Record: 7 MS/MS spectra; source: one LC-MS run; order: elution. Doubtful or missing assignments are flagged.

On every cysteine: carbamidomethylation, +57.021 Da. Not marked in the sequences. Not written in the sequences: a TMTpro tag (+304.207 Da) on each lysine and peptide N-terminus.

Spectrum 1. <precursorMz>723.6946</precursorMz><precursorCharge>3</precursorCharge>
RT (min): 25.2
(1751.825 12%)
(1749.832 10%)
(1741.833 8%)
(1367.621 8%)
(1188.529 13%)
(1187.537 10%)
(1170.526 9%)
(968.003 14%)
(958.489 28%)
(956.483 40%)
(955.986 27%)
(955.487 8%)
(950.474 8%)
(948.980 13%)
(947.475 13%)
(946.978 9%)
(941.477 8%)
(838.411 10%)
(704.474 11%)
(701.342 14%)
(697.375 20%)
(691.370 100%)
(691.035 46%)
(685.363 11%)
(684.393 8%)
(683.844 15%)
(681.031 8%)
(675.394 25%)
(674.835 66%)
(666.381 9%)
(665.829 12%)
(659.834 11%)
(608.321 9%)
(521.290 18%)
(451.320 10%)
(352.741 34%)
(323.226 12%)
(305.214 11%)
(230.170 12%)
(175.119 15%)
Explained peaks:
175.119 → y1
305.214 → whole tag
352.741 → y3^2
521.290 → b2
608.321 → b3
691.035 → precursor-98^3
691.370 → precursor-98^3 isotope
704.474 → y3
838.411 → b5
1367.621 → b11-98
Ranking:
  TDSTESSGTQS[+79.9663]PKR (prob. 75%)
  TDSTESS[+79.9663]GTQSPKR (prob. 5%)
  TDSTES[+79.9663]SGTQSPKR (prob. 5%)

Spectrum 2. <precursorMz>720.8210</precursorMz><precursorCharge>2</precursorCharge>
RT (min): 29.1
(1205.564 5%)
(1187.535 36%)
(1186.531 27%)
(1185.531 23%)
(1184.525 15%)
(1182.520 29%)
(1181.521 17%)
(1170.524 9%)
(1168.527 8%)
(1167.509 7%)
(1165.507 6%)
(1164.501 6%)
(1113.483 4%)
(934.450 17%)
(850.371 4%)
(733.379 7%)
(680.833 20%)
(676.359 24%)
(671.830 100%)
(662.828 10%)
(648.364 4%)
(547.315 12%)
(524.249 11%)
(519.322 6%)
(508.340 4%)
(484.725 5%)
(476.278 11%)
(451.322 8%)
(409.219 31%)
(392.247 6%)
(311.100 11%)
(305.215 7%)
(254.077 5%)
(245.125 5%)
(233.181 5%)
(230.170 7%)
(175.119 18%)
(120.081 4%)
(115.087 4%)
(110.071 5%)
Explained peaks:
120.081 → immonium F
175.119 → y1
245.125 → y2-17
305.215 → whole tag
392.247 → b1
409.219 → y3
524.249 → y4
671.830 → precursor-98^2
850.371 → y7-98
934.450 → b6-98
1168.527 → b8-98
Ranking:
  STQS[+79.9663]EDFSR (prob. 70%)
  ST[+79.9663]QSEDFSR (prob. 25%)

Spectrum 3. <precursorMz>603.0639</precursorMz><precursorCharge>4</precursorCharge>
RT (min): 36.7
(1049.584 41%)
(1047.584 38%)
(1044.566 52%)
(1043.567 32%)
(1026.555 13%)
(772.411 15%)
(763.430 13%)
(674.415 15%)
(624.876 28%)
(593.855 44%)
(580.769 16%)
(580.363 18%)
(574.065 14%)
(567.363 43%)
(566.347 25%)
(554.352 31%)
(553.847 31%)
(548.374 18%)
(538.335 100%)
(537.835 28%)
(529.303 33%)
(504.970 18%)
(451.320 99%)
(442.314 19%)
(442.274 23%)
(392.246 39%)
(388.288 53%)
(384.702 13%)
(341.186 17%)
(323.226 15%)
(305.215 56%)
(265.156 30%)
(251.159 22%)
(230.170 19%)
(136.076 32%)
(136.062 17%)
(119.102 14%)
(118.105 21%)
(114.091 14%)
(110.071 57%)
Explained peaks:
110.071 → immonium H
136.076 → immonium Y
265.156 → b2^2
305.215 → whole tag
392.246 → b1
442.314 → y2^2
451.320 → y1
529.303 → b2
567.363 → y4^2
624.876 → y5^2
763.430 → y7^2
Ranking:
  SHT[+79.9663]SSNYDSYKK (prob. 40%)
  SHTSS[+79.9663]NYDSYKK (prob. 30%)
  SHTS[+79.9663]SNYDSYKK (prob. 25%)

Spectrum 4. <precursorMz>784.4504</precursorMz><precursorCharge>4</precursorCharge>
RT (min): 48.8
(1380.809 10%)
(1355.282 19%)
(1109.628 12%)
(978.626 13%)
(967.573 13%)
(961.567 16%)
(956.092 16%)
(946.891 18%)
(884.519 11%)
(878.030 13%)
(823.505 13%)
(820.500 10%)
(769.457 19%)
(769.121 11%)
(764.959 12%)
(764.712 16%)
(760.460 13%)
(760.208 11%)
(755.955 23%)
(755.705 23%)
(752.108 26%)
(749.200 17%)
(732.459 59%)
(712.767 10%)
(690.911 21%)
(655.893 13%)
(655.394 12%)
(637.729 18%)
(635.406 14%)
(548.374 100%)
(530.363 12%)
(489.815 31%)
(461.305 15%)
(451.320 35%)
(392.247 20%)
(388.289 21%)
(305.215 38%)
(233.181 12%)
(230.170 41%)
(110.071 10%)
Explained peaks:
305.215 → whole tag
392.247 → b1
451.320 → y1
489.815 → b4^2
530.363 → y2-18
548.374 → y2
635.406 → y3
655.394 → b7^2
655.893 → b7^2 isotope
690.911 → b8^2
732.459 → y4
978.626 → b4
1380.809 → b8
Ranking:
  SGPKPFSAPKPQTS[+79.9663]PSPK (prob. 75%)
  SGPKPFSAPKPQT[+79.9663]SPSPK (prob. 15%)

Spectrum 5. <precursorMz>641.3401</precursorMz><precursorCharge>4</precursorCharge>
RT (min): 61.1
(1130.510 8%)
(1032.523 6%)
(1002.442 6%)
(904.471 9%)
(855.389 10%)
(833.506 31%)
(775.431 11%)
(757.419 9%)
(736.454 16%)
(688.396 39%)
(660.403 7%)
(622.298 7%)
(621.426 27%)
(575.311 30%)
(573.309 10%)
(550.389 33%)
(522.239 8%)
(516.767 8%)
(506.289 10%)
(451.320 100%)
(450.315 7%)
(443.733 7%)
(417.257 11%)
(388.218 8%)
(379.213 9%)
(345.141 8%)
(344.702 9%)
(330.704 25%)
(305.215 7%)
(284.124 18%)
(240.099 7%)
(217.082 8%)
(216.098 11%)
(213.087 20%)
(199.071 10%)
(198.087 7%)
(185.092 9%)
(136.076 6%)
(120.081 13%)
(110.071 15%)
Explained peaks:
185.092 → int. SP
198.087 → int. NT-18
199.071 → int. SE-18
213.087 → int. PD
216.098 → int. NT
217.082 → int. SE
284.124 → int. PDA
305.215 → whole tag
345.141 → int. SEQ
417.257 → y5^2
451.320 → y1
506.289 → b2
550.389 → y2
575.311 → b3-98
621.426 → y3
688.396 → b4-98
736.454 → y4
775.431 → b5-98
833.506 → y5
855.389 → b5-18
904.471 → b6-98
1002.442 → b6
1032.523 → b7-98
1130.510 → b7
Ranking:
  SNS[+79.9663]LSEQLAINTSPDAVK (prob. 95%)

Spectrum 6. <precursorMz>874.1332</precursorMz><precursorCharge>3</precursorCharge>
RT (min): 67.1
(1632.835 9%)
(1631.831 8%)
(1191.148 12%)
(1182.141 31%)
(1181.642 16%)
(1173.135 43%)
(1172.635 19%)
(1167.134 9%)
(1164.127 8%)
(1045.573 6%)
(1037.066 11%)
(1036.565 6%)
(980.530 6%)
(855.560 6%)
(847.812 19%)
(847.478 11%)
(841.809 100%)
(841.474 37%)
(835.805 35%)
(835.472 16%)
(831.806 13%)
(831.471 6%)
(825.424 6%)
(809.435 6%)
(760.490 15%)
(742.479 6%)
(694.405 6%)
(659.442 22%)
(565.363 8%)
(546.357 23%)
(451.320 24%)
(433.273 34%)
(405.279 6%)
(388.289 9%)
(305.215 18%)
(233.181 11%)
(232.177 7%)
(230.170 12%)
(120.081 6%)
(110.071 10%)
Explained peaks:
305.215 → whole tag
405.279 → a1
433.273 → b1
451.320 → y1
546.357 → b2
565.363 → y2
659.442 → b3
694.405 → y3
742.479 → b4-18
760.490 → b4
809.435 → y4
825.424 → y12-98^2
841.474 → precursor-98^3
841.809 → precursor-98^3 isotope
855.560 → b5-18
1036.565 → y6
1045.573 → y16-98^2
Ranking:
  QLLTLSS[+79.9663]ELSQARDENK (prob. 40%)
  QLLTLS[+79.9663]SELSQARDENK (prob. 40%)
  QLLTLSSELS[+79.9663]QARDENK (prob. 15%)

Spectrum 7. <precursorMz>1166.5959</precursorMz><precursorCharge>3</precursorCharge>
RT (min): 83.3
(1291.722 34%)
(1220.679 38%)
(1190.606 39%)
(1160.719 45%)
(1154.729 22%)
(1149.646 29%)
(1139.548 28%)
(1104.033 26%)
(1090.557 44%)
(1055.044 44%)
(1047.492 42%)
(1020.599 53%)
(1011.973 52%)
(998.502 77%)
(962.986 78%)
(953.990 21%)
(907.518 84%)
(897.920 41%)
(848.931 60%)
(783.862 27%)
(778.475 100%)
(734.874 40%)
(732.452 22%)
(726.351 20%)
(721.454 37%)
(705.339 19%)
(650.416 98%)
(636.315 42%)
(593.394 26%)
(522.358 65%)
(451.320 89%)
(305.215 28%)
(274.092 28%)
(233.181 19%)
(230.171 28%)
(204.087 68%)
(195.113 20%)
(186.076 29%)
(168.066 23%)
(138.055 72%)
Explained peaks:
305.215 → whole tag
451.320 → y1
522.358 → y2
593.394 → y3
636.315 → b3
650.416 → y4
705.339 → b4-98
721.454 → y5
726.351 → b7^2
734.874 → b8-98^2
778.475 → y6
783.862 → b8^2
848.931 → b10-98^2
897.920 → b10^2
907.518 → y7
962.986 → b12-98^2
998.502 → b13-98^2
1011.973 → b12^2
1020.599 → y8
1047.492 → b13^2
1055.044 → b14-98^2
1090.557 → b15-98^2
1104.033 → b14^2
1139.548 → b15^2
1149.646 → y9
1190.606 → b17-98^2
1220.679 → y10
1291.722 → y11
Ranking:
  SEDS[+79.9663]TKDDIDLDALAAEIEGAGAAK (prob. 70%)
  SEDST[+79.9663]KDDIDLDALAAEIEGAGAAK (prob. 25%)

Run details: The sample was prepared from Homo sapiens. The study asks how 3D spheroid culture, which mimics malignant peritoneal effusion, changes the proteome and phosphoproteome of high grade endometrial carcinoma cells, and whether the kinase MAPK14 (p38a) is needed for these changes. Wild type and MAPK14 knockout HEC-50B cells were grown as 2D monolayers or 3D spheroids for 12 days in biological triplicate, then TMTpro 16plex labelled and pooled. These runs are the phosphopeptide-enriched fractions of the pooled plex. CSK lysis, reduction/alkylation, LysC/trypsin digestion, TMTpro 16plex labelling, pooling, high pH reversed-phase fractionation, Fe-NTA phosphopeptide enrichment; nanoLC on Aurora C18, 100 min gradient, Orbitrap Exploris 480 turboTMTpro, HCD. The sample: strain: HEC-50B; material: cells; time: 12 days culture; extract: phosphopeptides (Fe-NTA enrichment); mixed conditions: wild type and MAPK14 knockout, 2D monolayer and 3D spheroid; fraction: 3. The protease here was trypsin. Fragment spectra were generated by HCD and measured on Orbitrap Exploris 480.